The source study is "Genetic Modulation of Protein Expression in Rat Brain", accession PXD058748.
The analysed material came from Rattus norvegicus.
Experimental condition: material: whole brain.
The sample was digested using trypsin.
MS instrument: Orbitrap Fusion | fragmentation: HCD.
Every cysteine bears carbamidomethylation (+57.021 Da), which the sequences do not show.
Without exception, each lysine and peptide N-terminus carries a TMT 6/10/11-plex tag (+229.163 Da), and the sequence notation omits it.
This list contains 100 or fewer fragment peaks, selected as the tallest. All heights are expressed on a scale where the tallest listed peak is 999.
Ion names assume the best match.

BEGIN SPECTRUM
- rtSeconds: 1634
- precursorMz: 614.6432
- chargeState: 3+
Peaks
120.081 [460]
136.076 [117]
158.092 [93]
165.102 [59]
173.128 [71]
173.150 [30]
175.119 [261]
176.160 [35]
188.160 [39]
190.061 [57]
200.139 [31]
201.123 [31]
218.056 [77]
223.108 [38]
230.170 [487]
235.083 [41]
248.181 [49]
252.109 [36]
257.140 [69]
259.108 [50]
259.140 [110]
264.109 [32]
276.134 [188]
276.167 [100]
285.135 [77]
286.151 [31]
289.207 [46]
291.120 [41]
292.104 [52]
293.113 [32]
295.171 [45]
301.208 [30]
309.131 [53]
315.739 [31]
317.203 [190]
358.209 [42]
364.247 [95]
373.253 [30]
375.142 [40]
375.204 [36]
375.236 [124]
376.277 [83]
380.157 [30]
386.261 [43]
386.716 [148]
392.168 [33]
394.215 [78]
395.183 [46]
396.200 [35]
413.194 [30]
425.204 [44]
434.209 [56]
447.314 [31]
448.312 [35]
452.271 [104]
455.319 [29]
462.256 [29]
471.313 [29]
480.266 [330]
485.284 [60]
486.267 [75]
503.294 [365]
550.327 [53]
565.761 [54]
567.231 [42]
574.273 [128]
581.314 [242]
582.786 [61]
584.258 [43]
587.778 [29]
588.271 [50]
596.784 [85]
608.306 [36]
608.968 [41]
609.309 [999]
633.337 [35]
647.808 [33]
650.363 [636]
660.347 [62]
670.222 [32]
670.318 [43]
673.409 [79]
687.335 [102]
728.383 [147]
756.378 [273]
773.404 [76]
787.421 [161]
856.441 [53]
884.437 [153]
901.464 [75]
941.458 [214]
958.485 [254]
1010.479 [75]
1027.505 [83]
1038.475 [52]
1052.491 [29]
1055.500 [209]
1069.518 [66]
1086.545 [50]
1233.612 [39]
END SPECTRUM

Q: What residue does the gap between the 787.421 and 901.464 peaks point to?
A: With a residue mass of 114.043, asparagine (N) matches the gap of 114.043.

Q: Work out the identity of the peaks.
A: 120.081 immonium F | 136.076 immonium Y | 158.092 y1-NH3 | 173.128 int(VT-CO) | 175.119 y1 | 201.123 int(VT) | 230.170 intact tag | 252.109 int(NH) | 257.140 int(HF-CO) | 259.140 y2-NH3 | 276.134 int(FQ) | 276.167 y2 | 285.135 int(HF) | 289.207 a1 | 293.113 int(YE) | 309.131 int(GNH) | 317.203 b1 | 358.209 y3-NH3 | 375.204 int(FQV) | 375.236 y3 | 394.215 y6 2+ | 413.194 int(HFQ) | 452.271 a2 | 462.256 b2-H2O | 480.266 b2 | 485.284 y4-H2O | 486.267 y4-NH3 | 503.294 y4 | 581.314 a3 | 587.778 b8-H2O 2+ | 588.271 b8-NH3 2+ | 596.784 b8 2+ | 608.306 y10-H2O 2+ | 608.968 prec-NH3 3+ | 609.309 b3 | 633.337 y5-NH3 | 650.363 y5 | 670.318 b9 2+ | 728.383 a4 | 756.378 b4 | 787.421 y6 | 856.441 a5 | 884.437 b5 | 901.464 y7 | 941.458 b6 | 958.485 y8 | 1027.505 a7 | 1038.475 b7-NH3 | 1055.500 b7 | 1069.518 y9-NH3 | 1086.545 y9 | 1233.612 y10

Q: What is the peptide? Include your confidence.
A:
#1 SYEFQGNHFQVTR [99%]

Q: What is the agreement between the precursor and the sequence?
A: The theoretical m/z is 614.6426, which gives an error of +1.0 ppm.

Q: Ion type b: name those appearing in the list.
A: b1, b2, b3, b4, b5, b6, b7, b8 and b9.